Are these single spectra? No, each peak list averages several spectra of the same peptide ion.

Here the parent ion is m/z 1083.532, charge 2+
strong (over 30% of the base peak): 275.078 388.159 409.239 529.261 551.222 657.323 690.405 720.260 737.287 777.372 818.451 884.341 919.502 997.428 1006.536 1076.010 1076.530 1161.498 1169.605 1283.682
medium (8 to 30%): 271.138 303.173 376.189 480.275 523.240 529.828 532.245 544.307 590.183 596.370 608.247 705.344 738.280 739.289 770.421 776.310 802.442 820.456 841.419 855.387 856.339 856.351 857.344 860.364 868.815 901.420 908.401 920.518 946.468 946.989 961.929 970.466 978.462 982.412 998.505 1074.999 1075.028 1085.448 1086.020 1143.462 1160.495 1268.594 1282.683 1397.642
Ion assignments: [(409.239, "y3 +YVK"), (480.275, "y4 +A"), (690.405, "y6 +PL"), (818.451, "y7 +Q"), (919.502, "y8 +T"), (1006.536, "y9 +S"), (1169.605, "y10 +Y"), (1282.683, "y11 +I"), (946.468, "y16^2"), (275.078, "b2 +NC(cam)"), (388.159, "b3 +L"), (551.222, "b4 +Y"), (608.247, "b5 +G"), (737.287, "b6 +E"), (884.341, "b7 +F"), (997.428, "b8 +I"), (1160.495, "b9 +Y"), (720.260, "b6-NH3"), (1143.462, "b9-NH3"), (856.351, "a7"), (1075.028, "parent-NH3^2"), (544.307, "int. PLAYV"), (738.280, "b6 iso1"), (920.518, "y8 iso1"), (1283.682, "y11 iso1")]
Rank 1: NC(cam)LYGEFIYSTQPLAYVK
Posterior probability: 0.99
Chemical formula: C101H148N22O29S
Calculated mass: 2165.0503 Da
Bonds covered: 13 of 17
Stretches of unproven order: N1-C2, P13-L14, Y16-K18

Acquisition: Biological source: Zea mays. Frag. method: CID.